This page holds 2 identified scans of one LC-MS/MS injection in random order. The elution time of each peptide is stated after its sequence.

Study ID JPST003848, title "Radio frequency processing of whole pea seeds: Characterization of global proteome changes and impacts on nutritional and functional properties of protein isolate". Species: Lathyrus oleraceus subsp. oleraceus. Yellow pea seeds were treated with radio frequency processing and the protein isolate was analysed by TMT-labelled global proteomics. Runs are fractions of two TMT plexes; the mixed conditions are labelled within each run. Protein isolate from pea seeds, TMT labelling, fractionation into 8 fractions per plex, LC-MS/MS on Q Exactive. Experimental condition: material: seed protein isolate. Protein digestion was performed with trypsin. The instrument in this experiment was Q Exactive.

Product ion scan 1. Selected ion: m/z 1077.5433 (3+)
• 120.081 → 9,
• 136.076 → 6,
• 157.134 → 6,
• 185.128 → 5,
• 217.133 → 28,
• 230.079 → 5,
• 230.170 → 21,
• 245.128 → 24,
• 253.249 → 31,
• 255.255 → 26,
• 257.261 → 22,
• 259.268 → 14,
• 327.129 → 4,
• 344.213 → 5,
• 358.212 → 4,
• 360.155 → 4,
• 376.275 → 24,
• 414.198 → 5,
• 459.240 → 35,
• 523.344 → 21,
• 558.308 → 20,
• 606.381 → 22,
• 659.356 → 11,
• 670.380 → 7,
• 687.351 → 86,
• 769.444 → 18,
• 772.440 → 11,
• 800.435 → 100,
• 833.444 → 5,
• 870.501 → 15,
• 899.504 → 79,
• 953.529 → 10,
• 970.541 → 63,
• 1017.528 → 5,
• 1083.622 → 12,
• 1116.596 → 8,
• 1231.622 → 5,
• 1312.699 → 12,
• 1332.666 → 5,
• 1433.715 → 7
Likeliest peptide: (tmt)-NDVELVAINDPFITTDYM(ox)TYM(ox)FK(tmt), probability 99%
Fragment ions: 120.08 imm. F; 136.08 imm. Y; 157.13 int AI-CO; 185.13 int AI; 217.13 int PF-CO; 230.08 int ND; 230.17 whole tag; 245.13 int PF; 327.13 int NDP; 344.21 b1; 358.21 int PFI; 360.16 int DPF; 376.28 y1; 414.20 int AIND; 459.24 b2; 523.34 y2; 558.31 b3; 606.38 y3-CH4SO; 659.36 a4; 670.38 y3; 687.35 b4; 769.44 y4-CH4SO; 772.44 a5; 800.44 b5; 833.44 y4; 899.50 b6; 970.54 b7; 1017.53 y6-CH4SO; 1083.62 b8; 1312.70 b10
RT: 87.4 min

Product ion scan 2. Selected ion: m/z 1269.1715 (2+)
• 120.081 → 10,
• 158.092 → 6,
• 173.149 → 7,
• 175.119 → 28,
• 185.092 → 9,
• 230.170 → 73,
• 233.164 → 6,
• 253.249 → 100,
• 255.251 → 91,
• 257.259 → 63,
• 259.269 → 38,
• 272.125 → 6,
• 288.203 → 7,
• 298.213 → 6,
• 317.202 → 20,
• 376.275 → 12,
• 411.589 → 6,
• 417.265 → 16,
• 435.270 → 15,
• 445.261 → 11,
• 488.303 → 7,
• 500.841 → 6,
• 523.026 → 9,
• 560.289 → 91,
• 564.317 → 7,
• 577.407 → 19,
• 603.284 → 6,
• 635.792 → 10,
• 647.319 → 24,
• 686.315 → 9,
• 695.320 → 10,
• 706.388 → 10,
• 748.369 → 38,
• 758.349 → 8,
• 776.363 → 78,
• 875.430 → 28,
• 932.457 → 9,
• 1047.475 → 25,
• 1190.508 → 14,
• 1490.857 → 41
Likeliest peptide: (tmt)-SQDSEVGDGTTTVVLLAAEFLR, probability 99%
Fragment ions: 120.08 imm. F; 158.09 y1-NH3; 175.12 y1; 230.17 whole tag; 272.13 int VGD; 288.20 y2; 298.21 int LLA; 317.20 b1; 417.27 a2; 435.27 y3; 445.26 b2; 560.29 b3; 564.32 y4; 647.32 b4; 706.39 y6; 748.37 a5; 758.35 b5-H2O; 776.36 b5; 875.43 b6; 932.46 b7; 1047.48 b8; 1490.86 y14
RT: 97.8 min